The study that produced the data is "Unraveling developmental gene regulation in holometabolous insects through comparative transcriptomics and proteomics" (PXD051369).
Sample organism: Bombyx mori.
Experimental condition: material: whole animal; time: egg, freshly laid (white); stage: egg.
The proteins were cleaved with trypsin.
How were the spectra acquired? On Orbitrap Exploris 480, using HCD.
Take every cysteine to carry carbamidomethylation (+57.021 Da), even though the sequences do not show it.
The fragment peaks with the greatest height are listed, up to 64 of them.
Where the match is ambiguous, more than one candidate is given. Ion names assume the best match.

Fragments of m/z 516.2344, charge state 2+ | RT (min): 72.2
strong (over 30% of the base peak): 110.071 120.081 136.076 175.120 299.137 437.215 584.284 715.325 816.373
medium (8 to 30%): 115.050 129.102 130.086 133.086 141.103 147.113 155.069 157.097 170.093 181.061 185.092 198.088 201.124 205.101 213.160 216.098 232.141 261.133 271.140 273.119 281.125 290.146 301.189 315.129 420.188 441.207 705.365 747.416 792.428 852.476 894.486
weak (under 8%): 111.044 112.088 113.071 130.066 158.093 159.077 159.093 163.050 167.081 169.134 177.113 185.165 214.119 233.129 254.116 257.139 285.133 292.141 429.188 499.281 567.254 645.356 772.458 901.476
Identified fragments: {"immonium R-NH3": 112.088, "b2": 115.050, "immonium F": 120.081, "y1-NH3": 158.093, "GT internal": 159.077, "y1": 175.120, "b3-H2O": 198.088, "b3": 216.098, "y2-NH3": 273.119, "y2": 290.146, "b4-H2O": 299.137, "y3-NH3": 420.188, "y3": 437.215, "y4-NH3": 567.254, "y4": 584.284, "y5": 715.325, "y6": 816.373}
Sequence: GGTTMFFDR
Probability correct: 0.99
Alternative assignments: n/a
Mods: none
Elemental formula: C45H66N12O14S
Mass error: +0.0 ppm
Backbone bonds with an ion: 7 of 8
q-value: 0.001
Precursor neutral mass: 1030.454 Da
Stretches of unproven order: none